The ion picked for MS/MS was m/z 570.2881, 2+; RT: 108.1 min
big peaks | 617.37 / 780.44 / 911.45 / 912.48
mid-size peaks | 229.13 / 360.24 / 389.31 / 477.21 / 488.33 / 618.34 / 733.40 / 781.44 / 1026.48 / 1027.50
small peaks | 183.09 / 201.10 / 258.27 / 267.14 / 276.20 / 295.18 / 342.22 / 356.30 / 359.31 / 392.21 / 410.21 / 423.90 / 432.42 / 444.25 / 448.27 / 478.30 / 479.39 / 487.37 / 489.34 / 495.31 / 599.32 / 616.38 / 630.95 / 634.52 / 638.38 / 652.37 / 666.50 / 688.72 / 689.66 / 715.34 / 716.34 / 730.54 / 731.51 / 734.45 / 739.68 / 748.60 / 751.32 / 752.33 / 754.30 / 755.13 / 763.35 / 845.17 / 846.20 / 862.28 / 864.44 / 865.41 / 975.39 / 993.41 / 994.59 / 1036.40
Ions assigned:
ion	m/z
a2	201.10
b2	229.13
y2	276.20
b3-H2O	342.22
b3	360.24
y3	389.31
y4	488.33
y4 13C	489.34
y5-H2O	599.32
y5	617.37
y5 13C	618.34
b5	652.37
b6-H2O	733.40
b6-H2O 13C	734.45
b6	751.32
b6 13C	752.33
y6	780.44
y6 13C	781.44
b7	864.44
b7 13C	865.41
y7	911.45
y7 13C	912.48
b8-H2O	975.39
b8	993.41
b8 13C	994.59
y8	1026.48
y8 13C	1027.50
Proposed peptides:
- LDMYEVIEK (very high, 99%)
Precursor mass error: +3.2 ppm
Intensity explained: 77%
Taxon: Bdellovibrio bacteriovorus

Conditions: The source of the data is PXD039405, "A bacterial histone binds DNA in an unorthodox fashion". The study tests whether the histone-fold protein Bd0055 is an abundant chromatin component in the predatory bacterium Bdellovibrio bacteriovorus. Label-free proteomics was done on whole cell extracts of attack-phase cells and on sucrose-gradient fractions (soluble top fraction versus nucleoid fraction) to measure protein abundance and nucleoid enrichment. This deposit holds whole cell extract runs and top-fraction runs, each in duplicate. Sample details: organism: Bdellovibrio bacteriovorus; material: cells; extract: sucrose gradient top fraction (soluble cytosolic proteins); method: LTQ Orbitrap Velos, CID, 120 min stepped gradient. For digestion, trypsin was used. Which fragmentation method? CID. Fragment masses are of low resolution, good to about 0.5 m/z.